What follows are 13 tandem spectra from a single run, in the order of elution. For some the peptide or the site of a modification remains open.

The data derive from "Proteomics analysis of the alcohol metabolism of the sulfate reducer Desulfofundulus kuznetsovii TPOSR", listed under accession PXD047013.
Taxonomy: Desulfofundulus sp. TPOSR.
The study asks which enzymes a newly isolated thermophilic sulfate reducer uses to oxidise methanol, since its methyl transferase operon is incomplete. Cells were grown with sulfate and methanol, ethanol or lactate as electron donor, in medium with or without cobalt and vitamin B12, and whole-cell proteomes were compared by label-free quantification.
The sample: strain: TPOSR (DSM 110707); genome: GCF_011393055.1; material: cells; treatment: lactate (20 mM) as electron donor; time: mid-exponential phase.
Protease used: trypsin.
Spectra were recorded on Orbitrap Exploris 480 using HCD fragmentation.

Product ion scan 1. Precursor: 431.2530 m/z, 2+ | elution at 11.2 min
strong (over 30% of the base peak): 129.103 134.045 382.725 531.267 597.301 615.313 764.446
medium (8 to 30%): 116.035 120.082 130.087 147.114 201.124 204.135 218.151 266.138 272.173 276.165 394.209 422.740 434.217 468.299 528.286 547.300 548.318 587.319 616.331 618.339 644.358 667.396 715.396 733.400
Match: PPAQHLAK
Confidence: 99%
Other candidates: none
PTMs: none; Formula: C39H64N12O10; Share of listed intensity explained: 67%; Backbone bonds with an ion: 6 of 7; Neutral mass: 860.491 Da; Specificity: one end was not made by the enzyme
Ion assignments:
y1-H2O	129.103
y1-NH3	130.087
y1	147.114
y2-NH3	201.124
y2	218.151
b5++	266.138
y7++	382.725
b4	394.209
precursor-NH3++	422.740
internal PAQH	434.217
y4	468.299
b5	531.267
internal PAQHL	547.300
internal PAQHLA	618.339
b6	644.358
y6	667.396
b7	715.396
y7	764.446

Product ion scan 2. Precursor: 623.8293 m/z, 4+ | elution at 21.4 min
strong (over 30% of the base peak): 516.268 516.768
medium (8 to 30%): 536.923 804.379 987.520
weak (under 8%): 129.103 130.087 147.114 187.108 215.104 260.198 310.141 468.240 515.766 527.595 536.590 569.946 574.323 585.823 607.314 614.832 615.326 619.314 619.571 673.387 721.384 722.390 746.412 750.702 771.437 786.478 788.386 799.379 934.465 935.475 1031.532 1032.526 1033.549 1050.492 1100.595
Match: HRPQFTPHVDT(-h2o)GDHVIVINAEK
Confidence: 15%
Other candidates: HRPQFTPHVDTGD(-h2o)HVIVINAEK (10%); HRPQFTPHVD(-h2o)TGDHVIVINAEK (10%)
Neutral mass: 2491.288 Da
Ion assignments, assuming the first:
y1-H2O	129.103
y1-NH3	130.087
y1	147.114
b3-H2O++	187.108
b14+++	536.590
b14+++ M+1	536.923
y5	574.323
b16+++	607.314
precursor-H2O++++	619.314
precursor-NH3++++	619.571
y6	673.387
y14++	746.412
y7	786.478
b14++	804.379
y18++	987.520
b9	1100.595

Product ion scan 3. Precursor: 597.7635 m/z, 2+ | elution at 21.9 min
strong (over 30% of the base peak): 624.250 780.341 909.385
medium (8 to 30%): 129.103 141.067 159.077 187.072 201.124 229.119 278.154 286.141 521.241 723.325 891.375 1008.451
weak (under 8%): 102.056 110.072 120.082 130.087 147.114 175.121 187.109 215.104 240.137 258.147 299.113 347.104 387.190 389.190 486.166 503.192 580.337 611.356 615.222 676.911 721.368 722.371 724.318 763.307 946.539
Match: ADVEGVCNEMK
Confidence: 99%
Other candidates: none
PTMs: none; Formula: C47H79N13O19S2; Share of listed intensity explained: 83%; Backbone bonds with an ion: 8 of 10; Neutral mass: 1193.512 Da
Ion assignments:
E immonium	102.056
y1-H2O	129.103
y1-NH3	130.087
y1	147.114
a2	159.077
b2	187.072
internal DV-CO	187.109
internal VE-CO	201.124
internal DV	215.104
internal VE	229.119
a3	258.147
y2	278.154
b3	286.141
internal CNE	347.104
y3-H2O	389.190
y4	521.241
y5	624.250
y6	723.325
y7-NH3	763.307
y7	780.341
y8-H2O	891.375
y8	909.385
y9	1008.451

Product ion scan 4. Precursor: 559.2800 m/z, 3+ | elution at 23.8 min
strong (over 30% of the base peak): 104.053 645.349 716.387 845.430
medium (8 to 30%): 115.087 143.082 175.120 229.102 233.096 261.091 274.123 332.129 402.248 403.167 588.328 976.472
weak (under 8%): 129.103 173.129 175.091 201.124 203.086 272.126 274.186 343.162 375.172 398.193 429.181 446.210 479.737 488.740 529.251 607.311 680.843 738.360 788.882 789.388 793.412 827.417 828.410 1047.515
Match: VTDFSSFVHAH(ox)REK
Confidence: 20%
Other candidates: VTDFSSFVH(ox)AHREK (20%)
Neutral mass: 1674.818 Da
Ion assignments, assuming the first:
y1-H2O	129.103
a2	173.129
b2	201.124
y10++	607.311
y11++	680.843
y12++	738.360
y13++	788.882
y13++ M+1	789.388
y6	793.412

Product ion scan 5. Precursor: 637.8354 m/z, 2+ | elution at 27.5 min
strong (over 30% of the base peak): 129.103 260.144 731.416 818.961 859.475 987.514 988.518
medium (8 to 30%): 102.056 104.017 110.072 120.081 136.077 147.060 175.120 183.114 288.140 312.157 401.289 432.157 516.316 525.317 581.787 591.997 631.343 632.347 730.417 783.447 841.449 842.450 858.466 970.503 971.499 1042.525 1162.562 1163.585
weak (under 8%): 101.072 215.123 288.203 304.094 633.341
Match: IC(pam)Q(deam)QVDDLIR
Confidence: 45%
Other candidates: IC(pam)QQVDDLIR with an M+1 precursor (45%)
Neutral mass: 1273.656 Da
Ion assignments, assuming the first:
Q immonium	101.072
y1	175.120
a2	260.144
b2	288.140
y2	288.203
y3	401.289
internal C(pam)Q(deam)Q	432.157
y4	516.316
y5	631.343
y6	730.417
y7-NH3	841.449
y7	858.466
y8	987.514

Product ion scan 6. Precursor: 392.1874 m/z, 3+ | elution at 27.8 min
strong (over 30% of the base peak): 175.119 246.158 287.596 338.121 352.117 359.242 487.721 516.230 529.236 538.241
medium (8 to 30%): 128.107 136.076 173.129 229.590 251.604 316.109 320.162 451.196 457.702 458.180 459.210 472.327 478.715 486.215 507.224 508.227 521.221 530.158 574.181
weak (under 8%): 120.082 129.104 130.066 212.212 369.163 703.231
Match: VTGYDELLAR with a calcium ion in place of two protons (+37.947 Da); the site is not settled
Confidence: 90%
Other candidates: none
Neutral mass: 1173.540 Da
Ion assignments:
Y immonium	136.076
a2	173.129
y1	175.119
y2	246.158
y3	359.242
y6-NH3++	369.163
y7++	459.210
y4	472.327
y8-H2O++	478.715
y8++	487.721
y9-H2O++	529.236
y9++	538.241
b5	574.181
b6	703.231

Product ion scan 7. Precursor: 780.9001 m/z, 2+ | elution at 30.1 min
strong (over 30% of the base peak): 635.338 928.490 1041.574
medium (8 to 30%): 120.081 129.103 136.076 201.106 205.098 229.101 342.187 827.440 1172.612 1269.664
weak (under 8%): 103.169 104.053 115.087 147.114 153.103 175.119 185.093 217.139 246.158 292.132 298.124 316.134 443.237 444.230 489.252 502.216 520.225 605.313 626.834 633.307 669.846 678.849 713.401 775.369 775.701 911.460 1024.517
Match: FGSPMITNDGVT(-h2o)IAR
Confidence: 50%
Other candidates: FGSPMITND(-h2o)GVTIAR (35%)
Neutral mass: 1559.786 Da
Ion assignments, assuming the first:
M immonium	104.053
F immonium	120.081
y1	175.119
internal SP	185.093
internal PM-CO	201.106
b2	205.098
internal PM	229.101
y2	246.158
b3	292.132
internal SPM-H2O	298.124
internal SPM	316.134
internal PMI	342.187
internal PMIT	443.237
b5-H2O	502.216
b5	520.225
a6	605.313
b6	633.307
y12++	635.338
y13-H2O++	669.846
y13++	678.849
y7	713.401
y8	827.440
y9-NH3	911.460
y9	928.490
y10	1041.574
y11	1172.612
y12	1269.664

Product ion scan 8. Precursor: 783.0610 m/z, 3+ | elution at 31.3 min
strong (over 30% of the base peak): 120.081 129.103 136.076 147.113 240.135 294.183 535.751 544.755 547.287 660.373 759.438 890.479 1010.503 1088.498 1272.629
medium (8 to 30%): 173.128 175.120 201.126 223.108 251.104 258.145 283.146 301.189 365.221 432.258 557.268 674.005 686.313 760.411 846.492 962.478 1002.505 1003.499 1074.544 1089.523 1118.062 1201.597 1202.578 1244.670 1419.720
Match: ISGAPGMFDVQIKQN(deam)GNLATER
Confidence: 45%
Other candidates: ISGAPGMFDVQIKQ(deam)NGNLATER (5%)
Neutral mass: 2346.161 Da
Ion assignments, assuming the first:
F immonium	120.081
a2	173.128
y1	175.120
b2	201.126
b3-H2O	240.135
b3	258.145
y7	760.411
y9	1003.499
y11	1244.670

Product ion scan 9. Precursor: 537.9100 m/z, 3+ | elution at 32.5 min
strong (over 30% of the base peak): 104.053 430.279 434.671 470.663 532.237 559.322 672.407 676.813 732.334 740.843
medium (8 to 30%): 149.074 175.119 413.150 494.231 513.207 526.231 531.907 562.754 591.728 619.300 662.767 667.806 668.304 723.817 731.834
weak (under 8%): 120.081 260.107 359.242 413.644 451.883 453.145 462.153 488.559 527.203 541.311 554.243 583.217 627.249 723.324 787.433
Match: MQDLNANDIEAAIR with a calcium ion in place of two protons (+37.947 Da) (unlocalised)
Confidence: 90%
Other candidates: none
Neutral mass: 1610.708 Da
Ion assignments:
M immonium	104.053
y1	175.119
b2	260.107
y3	359.242
y4	430.279
y13+++	494.231
precursor-H2O+++	531.907
precursor-NH3+++	532.237
y5-H2O	541.311
y10-NH3++	554.243
y5	559.322
y10++	562.754
y11++	619.300
y12-H2O++	667.806
y12-NH3++	668.304
y6	672.407
y12++	676.813
y13-H2O++	731.834
y13-NH3++	732.334
y13++	740.843

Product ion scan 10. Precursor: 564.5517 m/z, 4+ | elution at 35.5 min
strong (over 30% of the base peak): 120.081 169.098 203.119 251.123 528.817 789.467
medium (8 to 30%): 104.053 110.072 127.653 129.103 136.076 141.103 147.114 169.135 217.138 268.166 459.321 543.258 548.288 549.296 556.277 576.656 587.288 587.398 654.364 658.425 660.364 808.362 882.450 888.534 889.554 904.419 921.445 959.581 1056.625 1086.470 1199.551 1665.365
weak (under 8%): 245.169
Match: FMQDLHEAGGIPAVMAQLAKK
Confidence: 90%
Other candidates: none
PTMs: none; Formula: C100H163N27O28S2; Share of listed intensity explained: 57%; Backbone bonds with an ion: 7 of 20; Neutral mass: 2254.178 Da; Specificity: one end was not made by the enzyme
Ion assignments:
M immonium	104.053
H immonium	110.072
F immonium	120.081
y1-H2O	129.103
internal PA-CO	141.103
y1	147.114
internal PA	169.098
a2	251.123
internal GIP	268.166
y10++	528.817
y6	658.425
y7	789.467
y8	888.534
y9	959.581
y10	1056.625
b10	1086.470
b11	1199.551

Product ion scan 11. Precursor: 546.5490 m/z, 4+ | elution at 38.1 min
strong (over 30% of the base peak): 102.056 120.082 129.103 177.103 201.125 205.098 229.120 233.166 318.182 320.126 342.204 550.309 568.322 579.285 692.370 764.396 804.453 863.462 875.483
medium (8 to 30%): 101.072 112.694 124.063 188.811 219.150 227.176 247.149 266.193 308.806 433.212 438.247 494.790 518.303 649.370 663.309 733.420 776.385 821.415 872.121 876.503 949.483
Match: KYGE(me)SLEQVFIAASELKEK
Confidence: 35%
Other candidates: none
Neutral mass: 2182.167 Da
Ion assignments:
Q immonium	101.072
E immonium	102.056
F immonium	120.082
y1-H2O	129.103
y8++	438.247
y9++	494.790
y10++	568.322
b5	579.285
b6	692.370
y6	733.420
y7	804.453
b7	821.415
y8	875.483
b8	949.483

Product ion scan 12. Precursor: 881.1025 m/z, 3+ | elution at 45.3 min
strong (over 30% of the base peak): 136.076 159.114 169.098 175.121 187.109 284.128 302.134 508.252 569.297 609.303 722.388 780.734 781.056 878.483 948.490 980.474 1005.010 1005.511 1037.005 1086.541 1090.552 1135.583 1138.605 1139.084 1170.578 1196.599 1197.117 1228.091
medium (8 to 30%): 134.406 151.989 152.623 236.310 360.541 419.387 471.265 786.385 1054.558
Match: SVDPAVLEM(ox)IDVAQEQGVITAFDR plus a sodium ion in place of a proton (+21.982 Da), site not determined
Confidence: 40%
Other candidates: none
Neutral mass: 2640.286 Da
Ion assignments:
a2	159.114
b2-H2O	169.098
y1	175.121
b2	187.109
b3-H2O	284.128
b3	302.134
y4	508.252
b6	569.297
y5	609.303
y6	722.388
y8	878.483
y17++	980.474
y18-CH4SO++	1005.010
y18-CH4SO++ M+1	1005.511
y18++	1037.005
y19++	1086.541
y10	1135.583
y21++	1170.578
y22++	1228.091

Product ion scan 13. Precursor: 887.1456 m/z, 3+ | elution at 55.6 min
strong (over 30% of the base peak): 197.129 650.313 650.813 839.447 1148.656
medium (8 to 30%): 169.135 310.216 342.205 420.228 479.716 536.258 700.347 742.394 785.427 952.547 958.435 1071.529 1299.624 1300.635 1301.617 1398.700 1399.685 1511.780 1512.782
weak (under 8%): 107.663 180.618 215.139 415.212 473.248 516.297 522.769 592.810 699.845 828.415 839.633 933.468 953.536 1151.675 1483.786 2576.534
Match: SGNRPEWMILDVIPVIPPELRPM
Confidence: 90%
Other candidates: none
PTMs: none; Formula: C121H195N31O32S2; Share of listed intensity explained: 81%; Backbone bonds with an ion: 11 of 22; Neutral mass: 2658.415 Da; Specificity: one end was not made by the enzyme
Ion assignments:
internal PV-CO	169.135
internal PV	197.129
internal VIP	310.216
internal ILD	342.205
b4	415.212
y7++	420.228
internal MILD	473.248
b8++	479.716
y4	516.297
b9++	536.258
b10++	592.810
b11++	650.313
b11++ M+1	650.813
b12++	699.845
y6	742.394
y7	839.447
y8	952.547
b8	958.435
y10	1148.656
b11	1299.624
b11 M+1	1300.635
b12	1398.700
a13	1483.786
b13	1511.780
b13 M+1	1512.782